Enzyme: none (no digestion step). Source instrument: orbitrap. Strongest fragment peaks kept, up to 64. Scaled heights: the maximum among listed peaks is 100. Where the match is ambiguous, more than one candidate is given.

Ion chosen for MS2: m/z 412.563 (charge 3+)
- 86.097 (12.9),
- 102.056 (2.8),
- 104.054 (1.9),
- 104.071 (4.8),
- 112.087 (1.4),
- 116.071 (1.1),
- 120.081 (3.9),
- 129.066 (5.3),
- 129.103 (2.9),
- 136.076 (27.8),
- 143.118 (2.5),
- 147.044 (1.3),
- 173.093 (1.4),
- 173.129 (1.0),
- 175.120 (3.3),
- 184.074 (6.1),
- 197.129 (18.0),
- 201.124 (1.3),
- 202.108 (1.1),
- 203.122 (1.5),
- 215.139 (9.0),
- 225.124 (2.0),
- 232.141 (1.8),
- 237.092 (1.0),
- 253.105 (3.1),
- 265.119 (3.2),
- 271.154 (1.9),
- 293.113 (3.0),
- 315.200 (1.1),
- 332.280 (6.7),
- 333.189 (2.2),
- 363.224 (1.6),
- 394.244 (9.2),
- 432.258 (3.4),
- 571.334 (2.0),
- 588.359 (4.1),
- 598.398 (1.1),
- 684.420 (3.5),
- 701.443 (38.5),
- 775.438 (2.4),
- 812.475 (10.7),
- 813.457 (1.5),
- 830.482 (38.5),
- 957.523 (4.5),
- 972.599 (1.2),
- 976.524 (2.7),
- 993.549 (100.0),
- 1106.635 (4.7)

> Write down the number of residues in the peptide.
It contains 10 residues.

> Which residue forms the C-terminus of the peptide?
R, that is, arginine.

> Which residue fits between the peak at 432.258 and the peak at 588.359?
Between the peaks lies a gap of 156.101, matching arginine (R), for which the residue mass is 156.101.

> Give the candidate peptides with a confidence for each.
1. EIYELRVTGR (prob. 99%)

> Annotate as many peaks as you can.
{"86.10": "Imm-L/I", "102.06": "a1", "112.09": "Imm-R-NH3", "136.08": "Imm-Y", "173.13": "VT-CO internal", "175.12": "y1", "201.12": "VT internal", "215.14": "a2", "225.12": "b2-H2O", "232.14": "y2", "265.12": "YE-CO internal", "293.11": "YE internal", "333.19": "y3", "432.26": "y4", "571.33": "y5-NH3", "588.36": "y5", "684.42": "y6-NH3", "701.44": "y6", "812.48": "y7-H2O", "813.46": "y7-NH3", "830.48": "y7", "976.52": "y8-NH3", "993.55": "y8", "1106.64": "y9"}